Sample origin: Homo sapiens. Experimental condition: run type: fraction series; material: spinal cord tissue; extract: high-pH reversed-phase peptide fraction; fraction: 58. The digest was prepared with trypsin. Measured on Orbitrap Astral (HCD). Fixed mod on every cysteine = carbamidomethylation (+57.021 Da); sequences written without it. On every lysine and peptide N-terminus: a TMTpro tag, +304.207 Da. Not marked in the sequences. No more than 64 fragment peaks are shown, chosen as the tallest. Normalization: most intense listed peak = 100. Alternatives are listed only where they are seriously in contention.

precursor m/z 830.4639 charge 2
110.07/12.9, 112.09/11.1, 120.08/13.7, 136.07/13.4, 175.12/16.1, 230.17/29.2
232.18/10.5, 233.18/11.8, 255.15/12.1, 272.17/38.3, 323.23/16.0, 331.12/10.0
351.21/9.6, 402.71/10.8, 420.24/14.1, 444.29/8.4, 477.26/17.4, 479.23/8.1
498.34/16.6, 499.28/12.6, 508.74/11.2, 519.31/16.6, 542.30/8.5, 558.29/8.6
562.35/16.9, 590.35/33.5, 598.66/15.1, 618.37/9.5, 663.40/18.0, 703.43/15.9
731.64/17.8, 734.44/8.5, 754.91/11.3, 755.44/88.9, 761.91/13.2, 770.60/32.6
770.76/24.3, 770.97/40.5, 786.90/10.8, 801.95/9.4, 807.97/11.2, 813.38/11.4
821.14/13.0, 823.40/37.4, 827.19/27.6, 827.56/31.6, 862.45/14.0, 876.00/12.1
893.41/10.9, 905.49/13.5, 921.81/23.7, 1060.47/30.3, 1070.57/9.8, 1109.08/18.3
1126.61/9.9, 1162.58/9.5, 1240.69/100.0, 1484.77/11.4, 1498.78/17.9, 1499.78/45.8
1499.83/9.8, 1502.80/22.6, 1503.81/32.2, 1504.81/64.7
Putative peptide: N(+0.98)GIISDQELLPR 0.99
Modified residues: deamidation on N1 | Chemical formula: C66[13C]7H123N17[15N]2O24 | Calculated monoisotopic mass: 1658.9164 Da | Cleavages seen: 8 of 11 | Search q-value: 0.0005 | Protein match: Myotubularin-related protein 10 (MTMR10, Q9NXD2) | Taxon: Homo sapiens | Observed mass: 1658.913 Da
Marked peaks: 1240.69 [y11] | 755.44 [y6] | 272.17 [y2] | 590.35 [b3] | 477.26 [b2] | 562.35 [a3] | 498.34 [y4] | 175.12 [y1] | 703.43 [b4] | 420.24 [b1] | 905.49 [b6] | 255.15 [y2-NH3] | 112.09 [imm. R-NH3] | 331.12 [internal SDQ] | 1070.57 [y9] | 1162.58 [b8]